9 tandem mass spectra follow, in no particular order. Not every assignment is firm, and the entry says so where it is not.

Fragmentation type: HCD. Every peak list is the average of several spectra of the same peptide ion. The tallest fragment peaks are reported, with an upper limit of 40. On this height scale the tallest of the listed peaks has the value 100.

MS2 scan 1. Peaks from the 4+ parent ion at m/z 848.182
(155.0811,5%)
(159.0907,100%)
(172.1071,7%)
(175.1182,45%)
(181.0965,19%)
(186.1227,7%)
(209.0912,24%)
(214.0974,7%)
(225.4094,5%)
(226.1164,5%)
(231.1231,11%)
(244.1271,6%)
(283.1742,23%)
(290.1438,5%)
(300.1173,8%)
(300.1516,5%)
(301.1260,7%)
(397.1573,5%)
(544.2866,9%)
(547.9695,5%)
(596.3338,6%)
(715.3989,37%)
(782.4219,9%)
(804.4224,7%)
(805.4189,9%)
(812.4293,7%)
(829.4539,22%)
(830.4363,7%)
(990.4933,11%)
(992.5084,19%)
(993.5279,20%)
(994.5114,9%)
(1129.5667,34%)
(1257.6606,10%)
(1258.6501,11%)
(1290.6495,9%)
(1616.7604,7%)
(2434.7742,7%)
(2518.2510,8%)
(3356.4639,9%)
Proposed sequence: Q[Gln->pyro-Glu]PPGKALEWLADIWWDDKKHYNPSLKDR
Reliability: 0.90
Residues the ladder does not order: Q1-P2, P3-E8, L10-K18, P23-K26
Peaks accounted for: 159.09 is imm(W); 175.12 is y1; 715.40 is y6; 1129.57 is y9; 209.09 is b2; 283.17 is internal-PGK; 829.45 is y7; 993.53 is y8 isotope; 181.10 is a2; 992.51 is y8; 1258.65 is y10 isotope; 990.49 is b9; 1257.66 is y10; 544.29 is b6-H2O; 804.42 is b8; 186.12 is internal-GK; 812.43 is y7-NH3; 301.13 is internal-HY; 596.33 is internal-PGKALE; 244.13 is internal-DK; 300.15 is internal-LAD; 155.08 is internal-PG; 290.14 is y2

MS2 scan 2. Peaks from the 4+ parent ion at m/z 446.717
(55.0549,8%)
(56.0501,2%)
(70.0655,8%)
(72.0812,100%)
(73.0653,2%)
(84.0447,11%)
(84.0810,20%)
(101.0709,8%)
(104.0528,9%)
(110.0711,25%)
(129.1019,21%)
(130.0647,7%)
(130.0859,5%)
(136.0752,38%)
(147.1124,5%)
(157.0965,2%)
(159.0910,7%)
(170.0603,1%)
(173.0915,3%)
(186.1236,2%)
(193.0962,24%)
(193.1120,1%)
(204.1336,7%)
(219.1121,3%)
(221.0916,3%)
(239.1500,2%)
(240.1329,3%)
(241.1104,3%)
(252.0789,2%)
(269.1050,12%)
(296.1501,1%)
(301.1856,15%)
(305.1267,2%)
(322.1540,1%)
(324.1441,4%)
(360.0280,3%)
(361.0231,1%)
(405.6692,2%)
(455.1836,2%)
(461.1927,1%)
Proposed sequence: VGYMHWYQQK[Hex]PGK
Reliability: 0.90
Residues the ladder does not order: V1-G2, Y3-K10
Peaks accounted for: 72.08 is imm(V); 136.08 is imm(Y); 110.07 is imm(H); 193.10 is internal-GY-CO; 129.10 is a2; 84.08 is imm(K-NH3); 301.19 is y3; 269.11 is internal-MH; 84.04 is imm(Q-NH3); 104.05 is imm(M); 101.07 is imm(Q); 70.07 is imm(P); 204.13 is y2; 159.09 is imm(W); 147.11 is y1; 130.09 is y1-NH3; 324.14 is internal-HW; 241.11 is internal-MH-CO; 221.09 is internal-GY; 455.18 is internal-MHW; 186.12 is y2-H2O; 157.10 is b2; 296.15 is internal-HW-CO

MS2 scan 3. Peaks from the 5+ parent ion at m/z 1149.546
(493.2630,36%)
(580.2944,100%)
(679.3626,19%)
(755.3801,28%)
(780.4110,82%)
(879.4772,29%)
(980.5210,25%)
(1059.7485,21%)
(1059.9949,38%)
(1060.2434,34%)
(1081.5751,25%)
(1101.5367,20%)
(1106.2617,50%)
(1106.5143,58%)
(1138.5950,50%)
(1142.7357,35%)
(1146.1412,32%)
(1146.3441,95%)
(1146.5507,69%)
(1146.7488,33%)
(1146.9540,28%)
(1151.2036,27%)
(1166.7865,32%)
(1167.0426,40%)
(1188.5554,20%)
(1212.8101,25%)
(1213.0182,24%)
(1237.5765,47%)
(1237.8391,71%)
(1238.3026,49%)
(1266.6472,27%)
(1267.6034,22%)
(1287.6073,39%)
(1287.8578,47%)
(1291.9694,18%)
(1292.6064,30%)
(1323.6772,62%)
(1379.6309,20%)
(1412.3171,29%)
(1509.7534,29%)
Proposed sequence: DTSKNQVVLKVTNMDPADTATYYC[Carbamidomethyl]ARDMIFNFYFDVWGQGTTVTVSSASTK
Reliability: 0.90
Residues the ladder does not order: D1-N31, Y33-V36, S47-K51
Peaks accounted for: 580.29 is y6; 1146.34 is precursor-NH3^5 isotope; 780.41 is y8; 1146.55 is precursor-NH3^5 2nd isotope; 1323.68 is y14; 1138.60 is y12; 1237.58 is b32^3; 493.26 is y5; 1146.75 is precursor-NH3^5 3rd isotope; 1146.14 is precursor-NH3^5; 1412.32 is b36^3; 879.48 is y9; 1509.75 is y15; 755.38 is y15^2; 1266.65 is y13; 980.52 is y10; 1081.58 is y11; 1188.56 is b31^3; 679.36 is y7

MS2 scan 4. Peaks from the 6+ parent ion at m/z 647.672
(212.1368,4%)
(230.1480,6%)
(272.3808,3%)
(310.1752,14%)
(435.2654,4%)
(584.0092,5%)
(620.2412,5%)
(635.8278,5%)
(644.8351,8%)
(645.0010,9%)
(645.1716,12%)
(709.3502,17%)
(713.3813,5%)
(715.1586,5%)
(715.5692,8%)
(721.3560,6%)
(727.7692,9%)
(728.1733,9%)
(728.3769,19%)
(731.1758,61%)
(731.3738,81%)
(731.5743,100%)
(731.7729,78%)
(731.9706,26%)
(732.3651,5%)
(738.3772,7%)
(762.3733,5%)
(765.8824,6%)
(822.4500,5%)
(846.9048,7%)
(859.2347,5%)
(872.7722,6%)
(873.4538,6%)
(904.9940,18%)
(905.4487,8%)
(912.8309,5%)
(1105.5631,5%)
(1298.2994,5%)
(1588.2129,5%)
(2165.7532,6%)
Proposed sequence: TKPREEQYNSTYRVVSVLTVLHQDWLNGKEYK
Reliability: 0.60
Also possible: another sequence or form, 0.40
Peaks accounted for: 709.35 is y11^2; 310.18 is y2; 645.17 is precursor-NH3^6 2nd isotope; 645.00 is precursor-NH3^6 isotope; 644.84 is precursor-NH3^6; 738.38 is y6; 230.15 is b2; 765.88 is y12^2; 721.36 is y6-NH3; 1105.56 is b28^3; 212.14 is b2-H2O

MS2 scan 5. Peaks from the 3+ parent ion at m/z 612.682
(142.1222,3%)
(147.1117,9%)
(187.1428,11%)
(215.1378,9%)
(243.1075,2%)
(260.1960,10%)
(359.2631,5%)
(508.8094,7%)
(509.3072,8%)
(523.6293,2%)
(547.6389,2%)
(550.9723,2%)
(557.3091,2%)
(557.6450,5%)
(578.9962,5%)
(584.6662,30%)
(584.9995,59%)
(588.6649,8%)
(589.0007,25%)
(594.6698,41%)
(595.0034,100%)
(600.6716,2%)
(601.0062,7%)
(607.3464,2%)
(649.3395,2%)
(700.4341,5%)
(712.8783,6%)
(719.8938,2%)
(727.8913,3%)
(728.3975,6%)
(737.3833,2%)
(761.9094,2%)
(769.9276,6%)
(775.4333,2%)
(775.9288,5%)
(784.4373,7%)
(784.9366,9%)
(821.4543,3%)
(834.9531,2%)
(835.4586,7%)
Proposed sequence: LTISKDTSK[Hex]NQVVLK
Reliability: 0.55
Also possible: LTISK[Hex]DTSKNQVVLK, 0.35
Positional isomers that this scan does not fully resolve.
Peaks accounted for, taking the likeliest candidate: 187.14 is a2; 260.20 is y2; 147.11 is y1; 215.14 is b2; 700.43 is y6; 359.26 is y3

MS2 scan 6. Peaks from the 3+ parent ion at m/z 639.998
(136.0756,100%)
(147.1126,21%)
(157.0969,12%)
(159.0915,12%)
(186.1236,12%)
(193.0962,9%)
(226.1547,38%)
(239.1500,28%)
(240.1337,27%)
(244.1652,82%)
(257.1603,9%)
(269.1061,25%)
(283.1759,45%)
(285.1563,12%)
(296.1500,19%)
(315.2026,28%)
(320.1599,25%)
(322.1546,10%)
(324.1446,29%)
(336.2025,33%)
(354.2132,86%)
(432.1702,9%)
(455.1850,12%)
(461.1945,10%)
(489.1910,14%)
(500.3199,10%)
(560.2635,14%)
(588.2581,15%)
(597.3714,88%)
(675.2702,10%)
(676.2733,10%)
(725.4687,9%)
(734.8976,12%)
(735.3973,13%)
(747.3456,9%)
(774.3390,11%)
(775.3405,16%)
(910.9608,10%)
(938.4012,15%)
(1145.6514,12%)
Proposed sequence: VGYMHWYQQKPGKAPK
Reliability: 0.99
Residues the ladder does not order: V1-G2, M4-H5, Y7-Q9, G12-K13
Peaks accounted for: 136.08 is imm(Y); 597.37 is y6; 354.21 is internal-QKP; 244.17 is y2; 283.18 is internal-KPG; 226.15 is y2-H2O; 324.14 is internal-HW; 315.20 is y3; 320.16 is b3; 269.11 is internal-MH; 147.11 is y1; 296.15 is internal-HW-CO; 588.26 is b5; 560.26 is a5; 489.19 is internal-GYMH; 159.09 is imm(W); 186.12 is internal-GK; 455.19 is internal-MHW; 157.10 is b2; 774.34 is b6; 500.32 is y5; 432.17 is internal-YMH; 257.16 is internal-QK; 725.47 is y7

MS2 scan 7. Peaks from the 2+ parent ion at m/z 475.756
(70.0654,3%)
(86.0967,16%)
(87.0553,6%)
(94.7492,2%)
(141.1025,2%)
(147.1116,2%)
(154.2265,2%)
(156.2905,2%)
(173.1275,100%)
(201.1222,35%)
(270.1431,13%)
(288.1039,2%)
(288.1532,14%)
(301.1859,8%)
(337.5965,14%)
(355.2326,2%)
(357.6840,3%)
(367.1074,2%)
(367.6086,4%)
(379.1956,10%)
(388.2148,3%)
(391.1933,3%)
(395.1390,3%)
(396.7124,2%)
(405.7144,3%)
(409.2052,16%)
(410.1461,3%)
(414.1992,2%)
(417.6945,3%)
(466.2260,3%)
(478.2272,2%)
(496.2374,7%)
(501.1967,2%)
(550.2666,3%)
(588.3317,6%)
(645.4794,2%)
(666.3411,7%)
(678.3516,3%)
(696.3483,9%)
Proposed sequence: SLSLSPGK[Hex]
Reliability: 0.90
Residues the ladder does not order: S1-L2, S5-K8
Peaks accounted for: 173.13 is a2; 201.12 is b2; 86.10 is imm(L/I); 288.15 is b3; 270.14 is b3-H2O; 70.07 is imm(P); 550.27 is y4

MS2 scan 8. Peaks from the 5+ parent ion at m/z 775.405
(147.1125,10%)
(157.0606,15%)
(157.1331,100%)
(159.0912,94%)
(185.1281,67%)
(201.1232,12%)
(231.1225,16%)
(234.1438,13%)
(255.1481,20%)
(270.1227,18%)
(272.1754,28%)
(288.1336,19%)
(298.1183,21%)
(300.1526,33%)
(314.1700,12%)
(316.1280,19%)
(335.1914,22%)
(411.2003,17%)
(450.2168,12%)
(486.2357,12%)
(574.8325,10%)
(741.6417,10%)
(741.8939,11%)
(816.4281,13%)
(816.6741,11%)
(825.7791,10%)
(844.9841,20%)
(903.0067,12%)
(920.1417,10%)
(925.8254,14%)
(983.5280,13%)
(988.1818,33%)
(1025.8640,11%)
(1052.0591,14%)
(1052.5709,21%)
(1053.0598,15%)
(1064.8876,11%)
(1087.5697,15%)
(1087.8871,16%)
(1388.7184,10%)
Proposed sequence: ALEWLADIWWDDKKHYNPSLKDRLTISKDTSK
Reliability: 0.90
Residues the ladder does not order: A1-L2, W4-W9, W10-K14, Y16-N17, P18-D22, R23-K28
Peaks accounted for: 157.13 is a2; 159.09 is y3-H2O^2; 185.13 is b2; 300.15 is internal-LAD; 335.19 is y3; 1052.57 is y18^2 isotope; 298.12 is internal-EW-H2O; 844.98 is y15^2; 316.13 is internal-EW; 288.13 is internal-EW-CO; 1053.06 is y18^2 2nd isotope; 925.83 is y23^3; 1052.06 is y18^2; 983.53 is y17^2; 234.14 is y2; 486.24 is internal-WLAD; 201.12 is internal-SL; 314.17 is b3; 450.22 is y4; 574.83 is y10^2; 147.11 is y1

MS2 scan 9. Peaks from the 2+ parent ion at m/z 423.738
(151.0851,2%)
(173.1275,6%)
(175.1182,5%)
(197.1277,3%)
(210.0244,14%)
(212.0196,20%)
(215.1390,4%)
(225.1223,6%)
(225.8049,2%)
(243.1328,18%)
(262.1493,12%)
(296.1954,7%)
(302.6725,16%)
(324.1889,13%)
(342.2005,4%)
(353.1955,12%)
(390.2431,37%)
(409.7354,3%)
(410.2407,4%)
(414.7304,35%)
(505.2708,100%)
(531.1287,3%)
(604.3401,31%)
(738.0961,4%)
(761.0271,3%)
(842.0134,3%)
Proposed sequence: L[Formyl]TVDKSR
Reliability: 0.99
Residues the ladder does not order: none
Peaks accounted for: 505.27 is y4; 390.24 is y3; 414.73 is precursor-H2O^2; 604.34 is y5; 243.13 is b2; 302.67 is y5^2; 324.19 is b3-H2O; 353.20 is y6^2; 262.15 is y2; 225.12 is b2-H2O; 175.12 is y1; 215.14 is a2; 342.20 is b3